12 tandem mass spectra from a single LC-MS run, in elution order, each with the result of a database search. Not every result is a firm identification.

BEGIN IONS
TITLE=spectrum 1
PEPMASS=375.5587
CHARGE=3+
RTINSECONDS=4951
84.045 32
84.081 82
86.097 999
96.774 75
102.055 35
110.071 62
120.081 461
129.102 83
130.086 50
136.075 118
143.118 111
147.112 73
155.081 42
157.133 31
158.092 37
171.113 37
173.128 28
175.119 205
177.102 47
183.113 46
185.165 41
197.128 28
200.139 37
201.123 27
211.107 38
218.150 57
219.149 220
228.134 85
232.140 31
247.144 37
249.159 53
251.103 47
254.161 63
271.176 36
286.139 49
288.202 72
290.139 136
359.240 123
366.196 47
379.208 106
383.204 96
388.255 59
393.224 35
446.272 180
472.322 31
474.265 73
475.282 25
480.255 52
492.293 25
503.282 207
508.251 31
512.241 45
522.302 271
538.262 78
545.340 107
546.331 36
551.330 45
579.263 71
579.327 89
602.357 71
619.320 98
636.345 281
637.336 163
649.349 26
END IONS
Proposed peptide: RPEPVVASLR via the M+1 peak
How sure: almost certain, 98%
Matched intensity: 33% | Bonds covered: 7 of 9
Ion assignments: 175.12 -> y1 +R, 288.20 -> y2 +L, 446.27 -> y4 +AS, 545.34 -> y5 +V, 254.16 -> b2 +RP, 383.20 -> b3 +E, 480.26 -> b4 +P, 579.33 -> b5 +V, 158.09 -> y1-NH3, 271.18 -> y2-NH3, 551.33 -> a5, 84.05 -> immonium E-H2O, 86.10 -> immonium L/I, 102.06 -> immonium E

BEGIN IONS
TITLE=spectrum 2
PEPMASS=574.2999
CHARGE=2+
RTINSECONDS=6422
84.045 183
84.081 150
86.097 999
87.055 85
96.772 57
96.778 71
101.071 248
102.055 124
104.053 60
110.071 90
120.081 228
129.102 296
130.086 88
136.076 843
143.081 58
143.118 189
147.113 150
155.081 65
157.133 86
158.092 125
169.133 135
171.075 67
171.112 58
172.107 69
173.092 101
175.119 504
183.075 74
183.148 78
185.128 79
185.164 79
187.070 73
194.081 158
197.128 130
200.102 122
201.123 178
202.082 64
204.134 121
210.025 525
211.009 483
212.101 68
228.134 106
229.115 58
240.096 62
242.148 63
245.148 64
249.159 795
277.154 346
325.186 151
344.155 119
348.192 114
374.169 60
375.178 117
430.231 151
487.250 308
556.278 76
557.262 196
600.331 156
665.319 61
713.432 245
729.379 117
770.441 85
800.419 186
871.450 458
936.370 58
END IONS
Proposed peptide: YLAAELGPE[Carbamidomethyl]K
How sure: about even, 40%
Alternative assignments: other - about even, 60%
Ion assignments: 147.11 -> y1 +K, 430.23 -> y3 +PE[Carbamidomethyl], 487.25 -> y4 +G, 600.33 -> y5 +L, 729.38 -> y6 +E, 800.42 -> y7 +A, 871.45 -> y8 +A, 277.15 -> b2 +YL, 348.19 -> b3 +A, 129.10 -> y1-H2O, 130.09 -> y1-NH3, 249.16 -> a2, 143.08 -> int(AA), 143.12 -> int(LG-CO), 155.08 -> int(GP), 157.13 -> int(LA-CO), 171.11 -> int(LG), 185.13 -> int(LA), 84.05 -> immonium E-H2O, 84.08 -> immonium K-NH3, 86.10 -> immonium L/I, 102.06 -> immonium E, 136.08 -> immonium Y

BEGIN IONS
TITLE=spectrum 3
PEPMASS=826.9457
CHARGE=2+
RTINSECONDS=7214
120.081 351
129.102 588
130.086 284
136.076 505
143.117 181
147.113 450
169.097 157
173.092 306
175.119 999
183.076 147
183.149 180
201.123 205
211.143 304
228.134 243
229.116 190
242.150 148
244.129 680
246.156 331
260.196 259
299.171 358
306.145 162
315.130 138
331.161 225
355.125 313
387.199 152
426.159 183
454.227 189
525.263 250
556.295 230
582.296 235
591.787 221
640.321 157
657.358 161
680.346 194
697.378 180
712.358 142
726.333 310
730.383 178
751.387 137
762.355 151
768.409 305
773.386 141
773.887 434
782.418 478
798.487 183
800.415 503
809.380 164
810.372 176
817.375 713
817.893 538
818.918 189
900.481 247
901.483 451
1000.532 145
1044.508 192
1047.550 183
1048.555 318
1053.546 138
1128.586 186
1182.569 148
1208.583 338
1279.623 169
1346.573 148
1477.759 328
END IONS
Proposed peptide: GVAAIETIEAPGRPDR via the M+1 peak
How sure: highly likely, 90%
Matched intensity: 23% | Bonds covered: 7 of 15
Ion assignments: 175.12 -> y1 +R, 387.20 -> y3 +PD, 697.38 -> y6 +PGR, 768.41 -> y7 +A, 556.30 -> y10²⁺ +TIE, 228.13 -> b3 +GVA, 299.17 -> b4 +A, 1477.76 -> b15, 680.35 -> y6-NH3, 751.39 -> y7-NH3, 730.38 -> b15-H2O²⁺, 129.10 -> a2, 242.15 -> int(VAA)

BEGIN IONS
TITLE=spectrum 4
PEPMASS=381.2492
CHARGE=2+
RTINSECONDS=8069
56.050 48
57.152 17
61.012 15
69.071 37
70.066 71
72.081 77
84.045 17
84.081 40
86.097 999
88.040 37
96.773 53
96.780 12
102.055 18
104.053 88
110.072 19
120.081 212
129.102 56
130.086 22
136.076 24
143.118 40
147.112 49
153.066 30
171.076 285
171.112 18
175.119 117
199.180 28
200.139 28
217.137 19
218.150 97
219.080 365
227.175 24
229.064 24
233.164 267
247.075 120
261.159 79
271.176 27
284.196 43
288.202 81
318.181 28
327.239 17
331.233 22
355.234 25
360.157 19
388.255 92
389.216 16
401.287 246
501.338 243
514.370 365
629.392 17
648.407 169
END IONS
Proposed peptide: IFLGLAK
How sure: almost certain, 98%
Precursor mass error: -1.1 ppm | Matched intensity: 52% | Bonds covered: 6 of 6
Ion assignments: 147.11 -> y1 +K, 218.15 -> y2 +A, 331.23 -> y3 +L, 388.26 -> y4 +G, 501.34 -> y5 +L, 648.41 -> y6 +F, 261.16 -> b2 +IF, 129.10 -> y1-H2O, 130.09 -> y1-NH3, 200.14 -> y2-H2O, 233.16 -> a2, 143.12 -> int(LG-CO), 171.11 -> int(LG), 284.20 -> int(LGL), 318.18 -> int(FLG), 355.23 -> int(LGLA), 84.08 -> immonium K-NH3, 86.10 -> immonium L/I, 120.08 -> immonium F

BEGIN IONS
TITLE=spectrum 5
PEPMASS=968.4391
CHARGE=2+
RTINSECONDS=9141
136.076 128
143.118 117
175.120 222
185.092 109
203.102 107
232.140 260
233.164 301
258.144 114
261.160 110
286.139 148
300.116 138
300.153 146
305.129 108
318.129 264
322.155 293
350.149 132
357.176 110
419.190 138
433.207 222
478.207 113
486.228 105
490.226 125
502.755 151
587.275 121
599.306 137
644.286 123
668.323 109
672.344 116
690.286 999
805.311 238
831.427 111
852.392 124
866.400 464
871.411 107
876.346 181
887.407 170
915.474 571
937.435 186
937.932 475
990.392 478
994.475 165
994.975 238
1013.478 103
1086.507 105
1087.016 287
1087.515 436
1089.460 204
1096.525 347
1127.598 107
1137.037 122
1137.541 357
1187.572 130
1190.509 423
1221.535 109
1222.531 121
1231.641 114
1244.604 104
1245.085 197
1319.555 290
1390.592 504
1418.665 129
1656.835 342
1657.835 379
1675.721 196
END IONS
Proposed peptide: FIN[Deamidated]GIAETVNADPDMDGR
How sure: almost certain, 98%
Precursor mass error: -2.3 ppm | Matched intensity: 36% | Bonds covered: 13 of 17
Ion assignments: 175.12 -> y1 +R, 232.14 -> y2 +G, 478.21 -> y4 +MD, 690.29 -> y6 +PD, 805.31 -> y7 +D, 876.35 -> y8 +A, 990.39 -> y9 +N, 1089.46 -> y10 +V, 1190.51 -> y11 +T, 1319.56 -> y12 +E, 1390.59 -> y13 +A, 1675.72 -> y16 +N[Deamidated]GI, 261.16 -> b2 +FI, 433.21 -> b4 +N[Deamidated]G, 233.16 -> a2, 286.14 -> int(IN[Deamidated]G), 357.18 -> int(N[Deamidated]GIA)

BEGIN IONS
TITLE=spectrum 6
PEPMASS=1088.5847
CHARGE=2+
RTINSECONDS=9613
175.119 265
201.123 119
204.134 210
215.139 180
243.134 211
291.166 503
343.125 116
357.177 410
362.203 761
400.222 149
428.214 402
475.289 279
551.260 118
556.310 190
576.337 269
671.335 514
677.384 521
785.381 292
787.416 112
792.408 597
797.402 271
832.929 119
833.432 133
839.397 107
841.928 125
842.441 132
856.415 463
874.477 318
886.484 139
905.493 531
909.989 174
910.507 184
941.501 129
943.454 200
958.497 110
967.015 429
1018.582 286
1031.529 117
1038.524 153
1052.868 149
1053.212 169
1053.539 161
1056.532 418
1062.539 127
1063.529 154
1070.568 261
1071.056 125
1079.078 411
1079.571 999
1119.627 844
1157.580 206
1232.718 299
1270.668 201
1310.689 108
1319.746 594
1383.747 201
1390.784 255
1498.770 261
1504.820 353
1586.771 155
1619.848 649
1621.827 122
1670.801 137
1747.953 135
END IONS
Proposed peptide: LENAKDNASITLLDTTIASGK via the M+1 peak
How sure: almost certain, 99%
Matched intensity: 81% | Bonds covered: 19 of 20
Ion assignments: 204.13 -> y2 +GK, 291.17 -> y3 +S, 362.20 -> y4 +A, 475.29 -> y5 +I, 576.34 -> y6 +T, 677.38 -> y7 +T, 792.41 -> y8 +D, 905.49 -> y9 +L, 1018.58 -> y10 +L, 1119.63 -> y11 +T, 1232.72 -> y12 +I, 1319.75 -> y13 +S, 1390.78 -> y14 +A, 1504.82 -> y15 +N, 1619.85 -> y16 +D, 1747.95 -> y17 +K, 874.48 -> y17²⁺, 909.99 -> y18²⁺ +A, 967.02 -> y19²⁺ +N, 1031.53 -> y20²⁺ +E, 243.13 -> b2 +LE, 357.18 -> b3 +N, 428.21 -> b4 +A, 556.31 -> b5 +K, 671.34 -> b6 +D, 785.38 -> b7 +N, 856.42 -> b8 +A, 943.45 -> b9 +S, 1056.53 -> b10 +I, 1157.58 -> b11 +T, 1270.67 -> b12 +L, 1383.75 -> b13 +L, 1498.77 -> b14 +D, 958.50 -> y19-NH3²⁺, 839.40 -> b8-NH3, 1038.52 -> b10-H2O, 841.93 -> b16-H2O²⁺, 215.14 -> a2, 400.22 -> a4, 1079.08 -> p-H2O²⁺, 1079.57 -> p-NH3²⁺, 201.12 -> int(SI)

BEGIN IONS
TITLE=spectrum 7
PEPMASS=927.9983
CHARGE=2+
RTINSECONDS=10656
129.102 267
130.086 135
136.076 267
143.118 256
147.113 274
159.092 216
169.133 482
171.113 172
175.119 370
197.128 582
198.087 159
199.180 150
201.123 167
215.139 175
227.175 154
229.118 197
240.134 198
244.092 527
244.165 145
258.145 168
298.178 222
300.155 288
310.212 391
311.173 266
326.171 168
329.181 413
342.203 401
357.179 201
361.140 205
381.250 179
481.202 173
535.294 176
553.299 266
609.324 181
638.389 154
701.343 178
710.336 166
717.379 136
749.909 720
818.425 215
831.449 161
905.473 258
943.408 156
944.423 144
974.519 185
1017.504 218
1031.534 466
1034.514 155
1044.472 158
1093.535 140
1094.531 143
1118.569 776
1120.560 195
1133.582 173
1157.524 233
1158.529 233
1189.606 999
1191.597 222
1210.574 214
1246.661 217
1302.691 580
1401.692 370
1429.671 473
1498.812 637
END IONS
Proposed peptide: LPDPSVLVEPAQVYAEK
How sure: highly likely, 90%
Precursor mass error: +2.5 ppm | Matched intensity: 16% | Bonds covered: 7 of 16 | Specificity: one end was not made by the enzyme
Ion assignments: 147.11 -> y1 +K, 905.47 -> y8, 1034.51 -> y9 +E, 1133.58 -> y10 +V, 326.17 -> b3 +LPD, 609.32 -> b6 +PSV, 1246.66 -> b12, 129.10 -> y1-H2O, 130.09 -> y1-NH3, 258.15 -> y2-H2O, 329.18 -> y3-H2O, 298.18 -> a3, 136.08 -> immonium Y

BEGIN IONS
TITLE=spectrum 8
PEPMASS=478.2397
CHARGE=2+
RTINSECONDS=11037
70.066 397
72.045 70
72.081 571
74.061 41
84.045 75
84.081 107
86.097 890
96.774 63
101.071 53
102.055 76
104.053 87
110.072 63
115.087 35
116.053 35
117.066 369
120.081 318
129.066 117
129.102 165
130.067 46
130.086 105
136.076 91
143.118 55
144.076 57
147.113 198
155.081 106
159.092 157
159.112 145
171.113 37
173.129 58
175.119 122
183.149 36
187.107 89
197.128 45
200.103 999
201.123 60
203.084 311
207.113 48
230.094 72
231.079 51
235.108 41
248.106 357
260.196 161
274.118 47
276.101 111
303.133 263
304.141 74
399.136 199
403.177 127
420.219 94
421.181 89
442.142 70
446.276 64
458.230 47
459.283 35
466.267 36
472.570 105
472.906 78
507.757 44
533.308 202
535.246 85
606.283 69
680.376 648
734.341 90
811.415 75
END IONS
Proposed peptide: [Carbamidomethyl]-SMFSWLK
How sure: highly likely, 85%
Alternative assignments: other - less likely, 15%
Precursor mass error: +1.6 ppm | Matched intensity: 42% | Bonds covered: 6 of 6
Ion assignments: 147.11 -> y1 +K, 260.20 -> y2 +L, 446.28 -> y3 +W, 533.31 -> y4 +S, 680.38 -> y5 +F, 811.42 -> y6 +M, 276.10 -> b2 +[Carbamidomethyl]-SM, 129.10 -> y1-H2O, 130.09 -> y1-NH3, 117.07 -> a1, 248.11 -> a2, 84.08 -> immonium K-NH3, 86.10 -> immonium L/I, 104.05 -> immonium M, 120.08 -> immonium F, 159.09 -> immonium W

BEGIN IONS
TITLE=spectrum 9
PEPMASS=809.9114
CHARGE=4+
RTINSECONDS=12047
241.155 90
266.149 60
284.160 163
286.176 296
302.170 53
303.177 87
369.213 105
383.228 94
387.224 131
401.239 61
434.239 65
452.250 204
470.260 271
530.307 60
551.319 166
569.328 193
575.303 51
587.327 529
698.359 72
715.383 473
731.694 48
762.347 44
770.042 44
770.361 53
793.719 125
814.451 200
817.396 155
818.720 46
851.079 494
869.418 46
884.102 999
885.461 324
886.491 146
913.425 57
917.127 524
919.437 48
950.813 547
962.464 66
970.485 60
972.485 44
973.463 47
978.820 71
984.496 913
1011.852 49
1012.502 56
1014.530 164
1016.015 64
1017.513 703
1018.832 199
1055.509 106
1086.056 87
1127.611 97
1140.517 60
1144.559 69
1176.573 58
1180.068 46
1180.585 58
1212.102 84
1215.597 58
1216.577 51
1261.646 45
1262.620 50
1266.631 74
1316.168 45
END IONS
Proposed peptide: SVVTTVVTAADAAGRFPSQNDLEAVQGNIQR + a sodium ion in place of a proton (+21.982 Da) (site open)
How sure: highly likely, 90%
Ion assignments: 303.18 -> y2 +QR, 530.31 -> y4 +NI, 587.33 -> y5 +G, 715.38 -> y6 +Q, 814.45 -> y7 +V, 1014.53 -> y9 +EA, 1127.61 -> y10 +L, 1086.06 -> y20²⁺, 770.04 -> y21³⁺ +D[Cation:Na], 793.72 -> y22³⁺ +A, 817.40 -> y23³⁺ +A, 851.08 -> y24³⁺ +T, 884.10 -> y25³⁺ +V, 917.13 -> y26³⁺ +V, 950.81 -> y27³⁺ +T, 984.50 -> y28³⁺ +T, 1017.51 -> y29³⁺ +V, 286.18 -> b3 +SVV, 387.22 -> b4 +T, 1055.51 -> b21²⁺, 1176.57 -> b23²⁺ +LE, 1212.10 -> b24²⁺ +A, 698.36 -> y6-NH3, 1216.58 -> y23-H2O²⁺, 369.21 -> b4-H2O, 470.26 -> b5-H2O, 569.33 -> b6-H2O, 284.16 -> int(VTT-H2O), 302.17 -> int(VTT), 401.24 -> int(VVTT)

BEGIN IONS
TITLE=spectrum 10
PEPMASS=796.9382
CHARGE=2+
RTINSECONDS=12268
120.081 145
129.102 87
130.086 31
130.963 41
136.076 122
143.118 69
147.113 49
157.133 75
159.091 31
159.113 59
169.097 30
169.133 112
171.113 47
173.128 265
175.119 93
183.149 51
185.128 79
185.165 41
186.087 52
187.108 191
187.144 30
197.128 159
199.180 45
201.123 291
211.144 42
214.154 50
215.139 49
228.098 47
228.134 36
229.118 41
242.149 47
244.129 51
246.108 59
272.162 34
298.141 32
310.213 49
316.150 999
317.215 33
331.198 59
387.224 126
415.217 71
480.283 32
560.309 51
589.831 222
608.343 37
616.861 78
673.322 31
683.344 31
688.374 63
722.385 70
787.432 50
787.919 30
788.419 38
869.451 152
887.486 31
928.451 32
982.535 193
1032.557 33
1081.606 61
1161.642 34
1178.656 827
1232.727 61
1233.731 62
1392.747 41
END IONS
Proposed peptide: SLDVPVLFNQYGLK
How sure: almost certain, 99%
Precursor mass error: +0.5 ppm | Matched intensity: 72% | Bonds covered: 11 of 13 | Specificity: one end was not made by the enzyme
Ion assignments: 147.11 -> y1 +K, 317.22 -> y3 +GL, 480.28 -> y4 +Y, 608.34 -> y5 +Q, 722.39 -> y6 +N, 869.45 -> y7 +F, 982.54 -> y8 +L, 1081.61 -> y9 +V, 1178.66 -> y10 +P, 589.83 -> y10²⁺, 1392.75 -> y12 +DV, 201.12 -> b2 +SL, 316.15 -> b3 +D, 415.22 -> b4 +V, 129.10 -> y1-H2O, 130.09 -> y1-NH3, 1161.64 -> y10-NH3, 688.37 -> y12-NH3²⁺, 298.14 -> b3-H2O, 173.13 -> a2, 387.22 -> a4, 788.42 -> p-NH3²⁺, 143.12 -> int(GL-CO), 169.13 -> int(VP-CO), 171.11 -> int(GL), 197.13 -> int(VP), 229.12 -> int(LD), 310.21 -> int(PVL), 120.08 -> immonium F, 136.08 -> immonium Y

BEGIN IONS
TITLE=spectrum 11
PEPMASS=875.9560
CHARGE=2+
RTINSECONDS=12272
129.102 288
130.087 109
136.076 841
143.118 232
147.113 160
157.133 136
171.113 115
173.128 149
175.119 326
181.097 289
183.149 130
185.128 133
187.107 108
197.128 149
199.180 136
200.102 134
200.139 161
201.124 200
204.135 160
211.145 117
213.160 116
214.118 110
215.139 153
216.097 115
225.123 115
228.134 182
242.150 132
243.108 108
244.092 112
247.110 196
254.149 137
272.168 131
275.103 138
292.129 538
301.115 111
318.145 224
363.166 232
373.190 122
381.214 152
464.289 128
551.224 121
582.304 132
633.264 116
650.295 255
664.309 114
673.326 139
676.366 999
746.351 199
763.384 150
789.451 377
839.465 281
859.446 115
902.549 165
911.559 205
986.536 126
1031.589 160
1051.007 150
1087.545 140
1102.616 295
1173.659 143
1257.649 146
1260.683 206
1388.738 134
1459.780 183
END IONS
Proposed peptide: YQAGASAAEILPDFLK[Carbamidomethyl]
How sure: about even, 40%
Alternative assignments: YQAGASAAEILPD[Carbamidomethyl]FLK - less likely, 15%; other - about even, 45%
Ion assignments (top candidate): 204.14 -> y1 +K[Carbamidomethyl], 464.29 -> y3 +FL, 676.37 -> y5 +PD, 789.45 -> y6 +L, 1102.62 -> y9 +AEI, 1173.66 -> y10 +A, 1260.68 -> y11 +S, 1388.74 -> y13 +GA, 1459.78 -> y14 +A, 292.13 -> b2 +YQ, 363.17 -> b3 +A, 187.11 -> y1-NH3, 275.10 -> b2-NH3, 200.10 -> int(AGA), 216.10 -> int(GAS), 136.08 -> immonium Y

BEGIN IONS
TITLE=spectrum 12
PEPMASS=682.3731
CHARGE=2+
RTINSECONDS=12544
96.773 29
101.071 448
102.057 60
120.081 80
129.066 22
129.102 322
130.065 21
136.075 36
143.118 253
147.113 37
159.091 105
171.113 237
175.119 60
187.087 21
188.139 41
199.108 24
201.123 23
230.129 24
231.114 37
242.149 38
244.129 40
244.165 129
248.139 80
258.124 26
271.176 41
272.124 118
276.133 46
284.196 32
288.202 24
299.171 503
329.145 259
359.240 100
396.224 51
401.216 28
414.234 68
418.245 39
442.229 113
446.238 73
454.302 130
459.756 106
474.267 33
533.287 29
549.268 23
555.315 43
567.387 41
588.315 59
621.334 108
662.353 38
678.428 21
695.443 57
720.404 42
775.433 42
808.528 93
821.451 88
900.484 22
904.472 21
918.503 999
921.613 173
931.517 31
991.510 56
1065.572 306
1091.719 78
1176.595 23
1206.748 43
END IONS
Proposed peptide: GLQFPTVFDAIR
How sure: almost certain, 99%
Precursor mass error: +1.5 ppm | Matched intensity: 61% | Bonds covered: 10 of 11 | Specificity: one end was not made by the enzyme
Ion assignments: 175.12 -> y1 +R, 288.20 -> y2 +I, 359.24 -> y3 +A, 474.27 -> y4 +D, 621.33 -> y5 +F, 720.40 -> y6 +V, 821.45 -> y7 +T, 918.50 -> y8 +P, 459.76 -> y8²⁺, 1065.57 -> y9 +F, 533.29 -> y9²⁺, 171.11 -> b2 +GL, 299.17 -> b3 +Q, 446.24 -> b4 +F, 900.48 -> y8-H2O, 1176.60 -> y10-NH3, 588.32 -> y10-H2O²⁺, 143.12 -> a2, 271.18 -> a3, 418.25 -> a4, 199.11 -> int(PT), 201.12 -> int(TV), 242.15 -> int(LQ), 248.14 -> int(QF-CO), 276.13 -> int(QF), 101.07 -> immonium Q, 120.08 -> immonium F

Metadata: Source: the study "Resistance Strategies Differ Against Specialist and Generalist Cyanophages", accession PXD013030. The protease used was trypsin. The mass spectrometer used was Q Exactive, with HCD as the fragmentation method.